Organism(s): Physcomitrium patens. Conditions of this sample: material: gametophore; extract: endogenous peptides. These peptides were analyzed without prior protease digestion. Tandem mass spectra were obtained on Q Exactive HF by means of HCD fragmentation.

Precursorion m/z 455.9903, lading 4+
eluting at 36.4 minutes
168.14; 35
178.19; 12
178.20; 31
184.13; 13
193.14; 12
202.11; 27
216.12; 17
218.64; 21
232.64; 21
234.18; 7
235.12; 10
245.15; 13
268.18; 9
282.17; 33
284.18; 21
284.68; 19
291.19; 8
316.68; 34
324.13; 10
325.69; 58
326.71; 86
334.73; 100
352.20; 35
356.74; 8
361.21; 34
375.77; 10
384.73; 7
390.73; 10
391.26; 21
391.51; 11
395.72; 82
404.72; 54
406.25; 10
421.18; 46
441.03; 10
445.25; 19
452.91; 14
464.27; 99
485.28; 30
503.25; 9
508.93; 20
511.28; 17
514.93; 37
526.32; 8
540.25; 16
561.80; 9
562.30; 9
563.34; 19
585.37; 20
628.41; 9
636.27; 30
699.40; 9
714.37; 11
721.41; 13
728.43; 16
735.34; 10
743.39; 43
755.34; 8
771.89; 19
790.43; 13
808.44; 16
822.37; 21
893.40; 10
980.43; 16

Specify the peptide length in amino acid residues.
17 amino acid residues.

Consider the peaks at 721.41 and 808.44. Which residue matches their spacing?
The difference is 87.03, which corresponds to serine (S), residue mass 87.03.

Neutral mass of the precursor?
1819.932 Da, where the mass equals 4 times (m/z − 1.00728).

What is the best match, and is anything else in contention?
  VRAHVSASVNTPHADFL | 0.99

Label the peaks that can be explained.
b4++ at 232.64, internal PH at 235.12, b5++ at 282.17, b6-H2O++ at 316.68, internal HAD at 324.13, b6++ at 325.69, b7-H2O++ at 352.20, b7++ at 361.21, b8-H2O++ at 395.72, b8++ at 404.72, internal PHAD at 421.18, b9-H2O++ at 445.25, b13+++ at 452.91, b4 at 464.27, b10++ at 511.28, b15+++ at 514.93, b11++ at 561.80, b11++ iso1 at 562.30, b5 at 563.34, b14++ at 714.37, b7 at 721.41, b15++ at 771.89, b8-H2O at 790.43, b8 at 808.44

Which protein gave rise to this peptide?
Uncharacterized protein (LOC112289478, A0A2K1JR32), residues 112 to 128.

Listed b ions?
b4, b5, b6, b7, b8, b10, b11, b13, b14 and b15.

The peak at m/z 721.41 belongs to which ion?
Assignment for m/z 721.41: b7, i.e. the first 7 residues (VRAHVSA), charge 1+.

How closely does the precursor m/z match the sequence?
By calculation the m/z is 455.9905, which means an error of -0.5 ppm.